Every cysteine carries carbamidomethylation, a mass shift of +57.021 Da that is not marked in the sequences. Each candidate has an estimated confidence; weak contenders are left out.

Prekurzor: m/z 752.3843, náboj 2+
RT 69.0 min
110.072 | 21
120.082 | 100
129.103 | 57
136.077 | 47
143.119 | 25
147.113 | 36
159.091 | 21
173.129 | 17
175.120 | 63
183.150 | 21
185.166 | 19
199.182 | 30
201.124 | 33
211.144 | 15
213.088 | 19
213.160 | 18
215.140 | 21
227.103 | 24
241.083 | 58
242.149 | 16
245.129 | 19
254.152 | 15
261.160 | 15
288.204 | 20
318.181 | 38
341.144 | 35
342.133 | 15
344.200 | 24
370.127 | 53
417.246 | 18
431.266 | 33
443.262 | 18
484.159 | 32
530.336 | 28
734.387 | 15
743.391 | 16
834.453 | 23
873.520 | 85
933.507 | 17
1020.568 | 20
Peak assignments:
y1+ +K: 147.113
y2+ +N: 261.160
y3+ +G: 318.181
y4+ +L: 431.266
y5+ +V: 530.336
y8+ +PFV: 873.520
y9+ +F: 1020.568
b2+ +(+27.99)-DP: 241.083
b3+ +E: 370.127
b4+ +N: 484.159
y1-H2O+: 129.103
a2+: 213.088
a3+: 342.133
int. VL-CO: 185.166
int. VL: 213.160
int. PE: 227.103
int. FP: 245.129
int. PFV: 344.200
F immonium: 120.082
Putative IDs:
#1 (+27.99)-DPENFPFVVLGNK (good)
Modified residues: formylation on the N-terminus | Chemical formula: C70H102N16O21 | Calculated monoisotopic mass: 1502.7405 Da | Precursor mass error: +9.0 ppm | Intensity explained: 58% | Taxon: Homo sapiens | Neutral mass: 1502.754 Da | Stretches of unproven order: D1-P2, P6-V8

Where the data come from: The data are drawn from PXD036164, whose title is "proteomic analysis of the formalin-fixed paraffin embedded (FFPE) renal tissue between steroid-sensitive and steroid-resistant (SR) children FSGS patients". The analysed material came from Homo sapiens. Sample conditions: material: kidney biopsy, formalin-fixed paraffin-embedded; clinical group: focal segmental glomerulosclerosis (children). Digestion: trypsin. The fragmentation method was HCD, and the measurements were made on Q Exactive HF.